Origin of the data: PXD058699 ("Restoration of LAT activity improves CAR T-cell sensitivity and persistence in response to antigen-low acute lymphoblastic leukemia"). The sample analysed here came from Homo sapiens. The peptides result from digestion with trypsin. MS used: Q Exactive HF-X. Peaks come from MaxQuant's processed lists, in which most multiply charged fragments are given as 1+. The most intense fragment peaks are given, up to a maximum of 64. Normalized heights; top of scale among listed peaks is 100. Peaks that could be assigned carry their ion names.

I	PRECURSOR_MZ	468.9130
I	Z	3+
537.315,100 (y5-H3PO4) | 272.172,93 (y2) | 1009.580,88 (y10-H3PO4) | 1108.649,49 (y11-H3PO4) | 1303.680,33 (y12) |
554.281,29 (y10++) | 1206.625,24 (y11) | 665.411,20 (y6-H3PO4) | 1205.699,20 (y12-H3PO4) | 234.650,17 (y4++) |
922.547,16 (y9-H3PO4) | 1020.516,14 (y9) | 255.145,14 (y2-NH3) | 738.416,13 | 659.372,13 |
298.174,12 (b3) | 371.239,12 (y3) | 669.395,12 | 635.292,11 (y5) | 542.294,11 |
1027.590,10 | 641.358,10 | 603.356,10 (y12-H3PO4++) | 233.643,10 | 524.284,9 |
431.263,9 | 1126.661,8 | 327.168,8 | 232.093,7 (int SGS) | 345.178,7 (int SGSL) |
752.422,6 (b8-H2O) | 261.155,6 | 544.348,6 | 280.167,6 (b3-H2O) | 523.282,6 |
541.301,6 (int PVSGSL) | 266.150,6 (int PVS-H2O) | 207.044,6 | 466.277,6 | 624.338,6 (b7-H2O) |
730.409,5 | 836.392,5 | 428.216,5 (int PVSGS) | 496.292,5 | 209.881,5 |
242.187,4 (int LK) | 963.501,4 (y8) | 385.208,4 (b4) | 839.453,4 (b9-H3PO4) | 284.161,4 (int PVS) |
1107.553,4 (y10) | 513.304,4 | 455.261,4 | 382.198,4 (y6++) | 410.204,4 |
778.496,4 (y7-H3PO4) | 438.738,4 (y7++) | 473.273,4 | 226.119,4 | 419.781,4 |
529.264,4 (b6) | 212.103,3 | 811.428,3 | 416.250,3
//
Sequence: TPVSGSLKS[Phospho]PVPR (almost certain, 99%)
Modified residues: phosphorylation on S9; Theoretical neutral mass: 1403.7174 Da; Precursor error: -0.1 ppm; Intensity explained: 77%; Bonds covered: 11 of 12; Precursor neutral mass: 1403.717 Da